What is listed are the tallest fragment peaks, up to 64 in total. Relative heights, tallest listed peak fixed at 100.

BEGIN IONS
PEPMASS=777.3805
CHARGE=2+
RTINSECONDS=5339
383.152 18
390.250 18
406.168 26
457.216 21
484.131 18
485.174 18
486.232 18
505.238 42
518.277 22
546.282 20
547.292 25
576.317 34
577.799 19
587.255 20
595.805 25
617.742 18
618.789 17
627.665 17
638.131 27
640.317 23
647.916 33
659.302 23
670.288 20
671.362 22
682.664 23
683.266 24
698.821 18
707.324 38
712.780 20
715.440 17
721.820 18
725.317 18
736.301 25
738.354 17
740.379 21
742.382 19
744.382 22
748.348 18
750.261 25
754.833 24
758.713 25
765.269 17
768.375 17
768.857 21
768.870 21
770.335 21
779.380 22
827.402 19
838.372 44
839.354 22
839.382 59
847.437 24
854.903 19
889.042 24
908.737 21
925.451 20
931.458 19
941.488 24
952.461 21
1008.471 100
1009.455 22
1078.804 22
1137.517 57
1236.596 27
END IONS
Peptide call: FGIVEGLMTTVHSY (prob. 99%)
Mods: none
Theoretical neutral mass: 1552.7596 Da
Precursor error: -8.4 ppm
Intensity explained: 27%
Backbone bonds with an ion: 7 of 13
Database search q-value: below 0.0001
Peptide ends: one end was not made by the enzyme
Order not fixed by the main ion series: F1-I3, G6-L7, H12-Y14
Explained peaks:
* 406.168 = y3
* 505.238 = y4
* 546.282 = b5
* 618.789 = y11(2+)
* 707.324 = y6
* 768.375 = p-18(2+)
* 768.870 = p-17(2+)
* 838.372 = y7
* 847.437 = b8
* 1008.471 = y9
* 1137.517 = y10
* 1236.596 = y11

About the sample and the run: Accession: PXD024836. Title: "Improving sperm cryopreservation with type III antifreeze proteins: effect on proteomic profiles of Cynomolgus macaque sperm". Experimental condition: organism: Macaca fascicularis; material: sperm. The peptides come from proteins digested with trypsin. Instrument: timsTOF Pro.